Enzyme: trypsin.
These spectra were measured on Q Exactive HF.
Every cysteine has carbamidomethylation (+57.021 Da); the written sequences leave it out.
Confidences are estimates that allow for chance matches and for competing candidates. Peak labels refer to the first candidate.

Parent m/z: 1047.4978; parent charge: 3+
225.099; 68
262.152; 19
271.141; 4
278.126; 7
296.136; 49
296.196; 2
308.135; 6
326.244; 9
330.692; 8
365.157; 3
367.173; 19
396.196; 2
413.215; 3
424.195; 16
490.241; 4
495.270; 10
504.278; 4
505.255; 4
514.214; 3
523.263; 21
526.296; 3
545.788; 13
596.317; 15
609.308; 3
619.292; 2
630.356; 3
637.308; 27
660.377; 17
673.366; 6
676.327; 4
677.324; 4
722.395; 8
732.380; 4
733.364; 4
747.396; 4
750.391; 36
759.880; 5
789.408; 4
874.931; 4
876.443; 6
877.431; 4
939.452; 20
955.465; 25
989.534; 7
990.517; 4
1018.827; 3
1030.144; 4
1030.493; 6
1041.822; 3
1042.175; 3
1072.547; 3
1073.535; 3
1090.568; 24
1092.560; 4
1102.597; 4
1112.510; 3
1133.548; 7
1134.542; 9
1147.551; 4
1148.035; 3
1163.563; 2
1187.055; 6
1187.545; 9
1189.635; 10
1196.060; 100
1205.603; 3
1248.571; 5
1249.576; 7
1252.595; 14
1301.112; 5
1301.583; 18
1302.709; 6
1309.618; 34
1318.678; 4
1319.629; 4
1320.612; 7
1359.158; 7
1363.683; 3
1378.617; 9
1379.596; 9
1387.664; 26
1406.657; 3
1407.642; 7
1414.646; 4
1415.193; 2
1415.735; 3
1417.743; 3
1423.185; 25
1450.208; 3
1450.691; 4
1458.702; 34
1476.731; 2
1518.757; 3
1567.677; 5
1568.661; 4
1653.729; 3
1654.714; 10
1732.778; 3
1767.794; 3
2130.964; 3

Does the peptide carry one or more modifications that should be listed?
No modification to report.

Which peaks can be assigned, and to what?
y2 at 262.152; y4 at 504.278; y5 at 660.377; y5²⁺ at 330.692; y9 at 1090.568; y9²⁺ at 545.788; y10 at 1205.603; y11 at 1318.678; y13 at 1518.757; y13²⁺ at 759.880; y15²⁺ at 874.931; y16²⁺ at 939.452; y21²⁺ at 1196.060; y22²⁺ at 1252.595; y23²⁺ at 1309.618; y24²⁺ at 1359.158; y25²⁺ at 1387.664; y26²⁺ at 1423.185; y27²⁺ at 1458.702; b2 at 225.099; b3 at 296.136; b4 at 367.173; b5 at 424.195; b6 at 523.263; b7 at 637.308; b8 at 750.391; y9-NH3 at 1073.535; y21-H2O²⁺ at 1187.055; y21-NH3²⁺ at 1187.545; y23-NH3²⁺ at 1301.112; b3-H2O at 278.126; b6-H2O at 505.255; b7-H2O at 619.292; b8-H2O at 732.380; b8-NH3 at 733.364; b11-NH3 at 1030.493; a6 at 495.270; a7 at 609.308; a8 at 722.395; parent-NH3³⁺ at 1041.822; internal GVN at 271.141; internal PAETD at 514.214

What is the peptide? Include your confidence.
SHAAGVNIPAETDETEAEIDAMIDRLESR - 0.99

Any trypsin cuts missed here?
The chain stayed uncut after R25, which makes 1.

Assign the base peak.
The peak at m/z 1196.060 comes from y21²⁺, that is, the last 21 residues (PAETDETEAEIDAMIDRLESR), charge 2+.

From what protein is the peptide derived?
Apple domain-containing protein (DPMN_077592, A0A9D3YQX1), residues 59 to 87; number of other genes with the same peptide: 1.

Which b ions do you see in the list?
b2, b3, b4, b5, b6, b7 and b8.